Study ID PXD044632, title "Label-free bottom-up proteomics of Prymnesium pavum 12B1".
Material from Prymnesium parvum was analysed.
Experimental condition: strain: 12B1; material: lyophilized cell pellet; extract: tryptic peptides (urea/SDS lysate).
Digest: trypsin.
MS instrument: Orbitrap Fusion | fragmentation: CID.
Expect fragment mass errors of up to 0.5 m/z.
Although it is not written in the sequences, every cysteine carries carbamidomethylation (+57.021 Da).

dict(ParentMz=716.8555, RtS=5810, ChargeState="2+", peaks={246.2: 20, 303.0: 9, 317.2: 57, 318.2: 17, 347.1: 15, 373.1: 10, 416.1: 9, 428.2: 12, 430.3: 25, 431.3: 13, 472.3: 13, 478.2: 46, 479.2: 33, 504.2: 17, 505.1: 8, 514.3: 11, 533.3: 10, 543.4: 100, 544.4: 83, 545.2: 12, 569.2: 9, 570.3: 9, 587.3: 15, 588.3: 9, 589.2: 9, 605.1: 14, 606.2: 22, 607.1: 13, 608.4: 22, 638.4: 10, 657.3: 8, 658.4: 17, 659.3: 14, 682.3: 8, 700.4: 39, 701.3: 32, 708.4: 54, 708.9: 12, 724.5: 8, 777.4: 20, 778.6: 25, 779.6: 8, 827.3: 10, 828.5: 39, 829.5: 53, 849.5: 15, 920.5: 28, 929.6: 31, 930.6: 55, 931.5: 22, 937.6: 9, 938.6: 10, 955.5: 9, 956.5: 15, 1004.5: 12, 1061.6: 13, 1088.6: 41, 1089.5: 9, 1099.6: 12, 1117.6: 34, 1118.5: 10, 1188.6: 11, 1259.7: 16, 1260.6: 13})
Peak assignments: y2 +AR at 246.2, y3 +A at 317.2, y4 +I at 430.3, y5 +L at 543.4, y6 +D at 658.4, y8 +IG at 828.5, y9 +T at 929.6, b4 at 373.1, b5 +M at 504.2, b6 +T at 605.1, b6-H2O at 587.3
Possible sequences:
- AGEDMTIGDLIAAR	very strong, 99%
Molecular formula: C59H101N17O22S
Mass error: -4.4 ppm
Matched intensity: 25%
Bonds covered: 8 of 13
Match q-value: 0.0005
Source protein: Major facilitator superfamily (MFS) profile domain-containing protein (AB1Y20_015882, A0AB34K1R0)
Order not fixed by the main ion series: A1-D4, I7-G8, A13-R14